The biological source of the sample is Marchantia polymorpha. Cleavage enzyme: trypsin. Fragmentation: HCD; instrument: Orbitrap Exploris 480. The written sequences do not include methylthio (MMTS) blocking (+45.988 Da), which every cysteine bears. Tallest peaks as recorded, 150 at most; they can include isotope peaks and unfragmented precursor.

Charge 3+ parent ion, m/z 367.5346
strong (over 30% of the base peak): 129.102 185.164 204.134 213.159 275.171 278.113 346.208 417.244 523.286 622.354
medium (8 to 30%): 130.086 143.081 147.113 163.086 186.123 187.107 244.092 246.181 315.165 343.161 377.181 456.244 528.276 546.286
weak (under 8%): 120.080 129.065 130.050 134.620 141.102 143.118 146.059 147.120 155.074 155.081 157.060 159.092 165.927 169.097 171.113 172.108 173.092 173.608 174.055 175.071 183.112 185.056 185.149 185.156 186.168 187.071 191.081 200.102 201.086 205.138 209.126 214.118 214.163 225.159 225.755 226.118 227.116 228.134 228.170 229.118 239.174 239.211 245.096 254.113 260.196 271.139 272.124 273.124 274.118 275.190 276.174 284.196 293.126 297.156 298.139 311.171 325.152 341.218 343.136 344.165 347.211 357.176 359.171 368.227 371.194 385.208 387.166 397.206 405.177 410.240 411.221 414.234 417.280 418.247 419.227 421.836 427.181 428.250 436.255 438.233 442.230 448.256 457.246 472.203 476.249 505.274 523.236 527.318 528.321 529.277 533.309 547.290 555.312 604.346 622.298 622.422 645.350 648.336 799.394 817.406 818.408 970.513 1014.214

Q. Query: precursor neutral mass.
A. First m/z − 1.00728, then × 3: 1099.582 Da.

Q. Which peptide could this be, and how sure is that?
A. IVAGDVEAAAGK - almost certain

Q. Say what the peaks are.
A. 185.164 = a2, 204.134 = y2, 213.159 = b2, 275.171 = y3, 417.244 = y5, 129.102 = y1-H2O, 346.208 = y4, 147.113 = y1, 343.161 = VAGD internal, 456.244 = b5, 244.092 = AGD internal, 546.286 = y6, 130.086 = y1-NH3, 186.123 = y2-H2O, 187.107 = y2-NH3, 528.276 = y6-H2O, 143.081 = AA internal, 129.065 = AG internal, 272.124 = GDV internal, 171.113 = VA internal, 418.247 = y5 13C, 205.138 = y2 13C, 284.196 = b3, 186.168 = a2 13C, 428.250 = a5, 347.211 = y4 13C, 229.118 = VE internal, 214.118 = AAA internal, 143.118 = VA-CO internal, 527.318 = a6, 276.174 = y3 13C, 817.406 = y9, 555.312 = b6, 209.126 = y5(2+), 438.233 = b5-H2O, 341.218 = b4, 547.290 = y6 13C, 529.277 = y6-H2O 13C, 228.134 = VAG internal, 457.246 = b5 13C, 173.608 = y4(2+), 201.086 = EA internal, 271.139 = AAAG internal, 200.102 = AAG internal, 214.163 = b2 13C, 173.092 = EA-CO internal, 528.321 = a6 13C, 344.165 = VAGD internal 13C, 799.394 = y9-H2O, 645.350 = y7, 245.096 = AGD internal 13C, 818.408 = y9 13C, 371.194 = VEAA internal

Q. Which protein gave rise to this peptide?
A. Dihydrolipoamide acetyltransferase component of pyruvate dehydrogenase complex (AXG93_2190s1000, A0A176WGC8), residues 243 to 254 (not unique: other genes encoding it, 1).

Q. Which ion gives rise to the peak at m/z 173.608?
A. m/z 173.608 is identified as y4(2+), representing the last 4 residues (AAGK), charge 2+.

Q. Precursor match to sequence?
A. Calc. m/z 367.5364, error -4.9 ppm.

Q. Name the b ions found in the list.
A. b2, b3, b4, b5 and b6.